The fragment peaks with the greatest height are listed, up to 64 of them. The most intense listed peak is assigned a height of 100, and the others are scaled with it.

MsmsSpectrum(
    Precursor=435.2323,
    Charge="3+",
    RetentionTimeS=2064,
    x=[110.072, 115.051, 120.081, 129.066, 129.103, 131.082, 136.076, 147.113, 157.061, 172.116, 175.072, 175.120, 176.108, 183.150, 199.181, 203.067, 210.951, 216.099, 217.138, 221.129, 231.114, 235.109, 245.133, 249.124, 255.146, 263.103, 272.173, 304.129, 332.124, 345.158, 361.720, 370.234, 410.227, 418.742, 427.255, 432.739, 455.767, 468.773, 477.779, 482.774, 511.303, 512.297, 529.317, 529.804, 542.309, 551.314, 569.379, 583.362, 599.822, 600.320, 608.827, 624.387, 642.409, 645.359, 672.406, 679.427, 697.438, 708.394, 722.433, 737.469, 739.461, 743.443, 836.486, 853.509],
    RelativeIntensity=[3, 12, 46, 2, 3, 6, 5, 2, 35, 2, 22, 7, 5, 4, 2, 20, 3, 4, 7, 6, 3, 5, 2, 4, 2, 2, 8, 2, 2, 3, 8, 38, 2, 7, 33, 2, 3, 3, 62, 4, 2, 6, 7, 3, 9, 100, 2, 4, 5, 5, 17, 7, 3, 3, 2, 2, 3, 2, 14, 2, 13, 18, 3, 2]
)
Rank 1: SDFTNPLTRPR (confidence 99%)
Mass error: +5.4 ppm
Organism: Homo sapiens
Assignments:
m/z 551.314: y9 2+
m/z 477.779: y8 2+
m/z 120.081: immonium F
m/z 370.234: y6 2+
m/z 427.255: y7 2+
m/z 175.072: a2
m/z 203.067: b2
m/z 608.827: y10 2+
m/z 722.433: y6-NH3
m/z 739.461: y6
m/z 542.309: y9-H2O 2+
m/z 361.720: y6-NH3 2+
m/z 272.173: y2
m/z 529.317: y4
m/z 418.742: y7-NH3 2+
m/z 175.120: y1
m/z 512.297: y4-NH3
m/z 221.129: int. FT-CO
m/z 235.109: int. DF-CO
m/z 600.320: y10-NH3 2+
m/z 599.822: y10-H2O 2+
m/z 249.124: int. FT
m/z 216.099: int. TN
m/z 231.114: int. FT-H2O
m/z 642.409: y5
m/z 468.773: y8-H2O 2+
m/z 853.509: y7
m/z 255.146: y2-NH3
m/z 332.124: b3-H2O
m/z 263.103: int. DF

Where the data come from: The sample is from Homo sapiens. Ions fragmented via HCD.